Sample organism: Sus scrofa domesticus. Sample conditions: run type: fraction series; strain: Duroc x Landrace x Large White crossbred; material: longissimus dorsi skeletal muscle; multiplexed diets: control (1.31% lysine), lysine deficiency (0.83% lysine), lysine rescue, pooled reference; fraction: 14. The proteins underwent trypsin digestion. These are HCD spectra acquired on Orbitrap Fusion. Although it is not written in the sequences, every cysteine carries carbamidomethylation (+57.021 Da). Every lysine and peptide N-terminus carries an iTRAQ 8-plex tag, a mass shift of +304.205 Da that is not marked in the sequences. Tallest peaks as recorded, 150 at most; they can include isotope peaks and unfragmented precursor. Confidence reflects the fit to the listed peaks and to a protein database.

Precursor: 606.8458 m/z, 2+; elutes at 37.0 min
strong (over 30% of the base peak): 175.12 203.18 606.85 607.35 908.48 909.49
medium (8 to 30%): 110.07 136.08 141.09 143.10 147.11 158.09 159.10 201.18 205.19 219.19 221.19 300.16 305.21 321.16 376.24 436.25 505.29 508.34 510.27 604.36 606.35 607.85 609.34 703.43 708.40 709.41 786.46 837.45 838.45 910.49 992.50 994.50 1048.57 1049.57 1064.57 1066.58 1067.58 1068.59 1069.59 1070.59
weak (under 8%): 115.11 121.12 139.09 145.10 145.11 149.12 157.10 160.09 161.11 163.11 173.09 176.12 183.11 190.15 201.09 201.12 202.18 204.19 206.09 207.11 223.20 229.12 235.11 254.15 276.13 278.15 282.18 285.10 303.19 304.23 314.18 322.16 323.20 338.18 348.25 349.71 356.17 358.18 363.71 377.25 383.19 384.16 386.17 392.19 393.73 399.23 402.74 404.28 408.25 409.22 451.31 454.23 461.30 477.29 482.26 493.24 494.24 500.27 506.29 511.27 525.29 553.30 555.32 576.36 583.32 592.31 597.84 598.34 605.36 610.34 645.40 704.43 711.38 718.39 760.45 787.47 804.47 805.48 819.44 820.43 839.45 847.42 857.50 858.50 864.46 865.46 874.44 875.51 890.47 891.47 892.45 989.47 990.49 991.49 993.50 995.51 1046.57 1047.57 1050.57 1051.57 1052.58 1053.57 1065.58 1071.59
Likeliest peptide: AEVVTAYR
Conf.: almost certain
Mods: only the fixed ones
Formula: C47[13C]7H89N14[15N]O16
Calculated mass: 1211.6817 Da
Bond coverage: 7 of 7
Termini: one end was not made by the enzyme
Order taken from the database: none
Interpreted peaks: 175.12 [y1]; 338.18 [y2]; 409.22 [y3]; 510.27 [y4]; 609.34 [y5]; 708.40 [y6]; 837.45 [y7]; 376.24 [b1]; 505.29 [b2]; 604.36 [b3]; 703.43 [b4]; 804.47 [b5]; 875.51 [b6]; 158.09 [y1-17]; 321.16 [y2-17]; 392.19 [y3-17]; 493.24 [y4-17]; 592.31 [y5-17]; 819.44 [y7-18]; 786.46 [b5-18]; 857.50 [b6-18]; 348.25 [a1]; 477.29 [a2]; 576.36 [a3]; 597.84 [p-18^2+]; 606.85 [p^2+]; 136.08 [imm Y]; 115.11 [reporter ion]; 121.12 [reporter ion]; 176.12 [y1 M+1]; 322.16 [y2-17 M+1]; 377.25 [b1 M+1]; 494.24 [y4-17 M+1]; 506.29 [b2 M+1]; 511.27 [y4 M+1]; 598.34 [p-18^2+ M+1]; 605.36 [b3 M+1]; 607.35 [p^2+ M+1]; 607.85 [p^2+ M+2]; 610.34 [y5 M+1]; 704.43 [b4 M+1]; 709.41 [y6 M+1]; 787.47 [b5-18 M+1]; 805.48 [b5 M+1]; 838.45 [y7 M+1]; 839.45 [y7 M+2]; 858.50 [b6-18 M+1]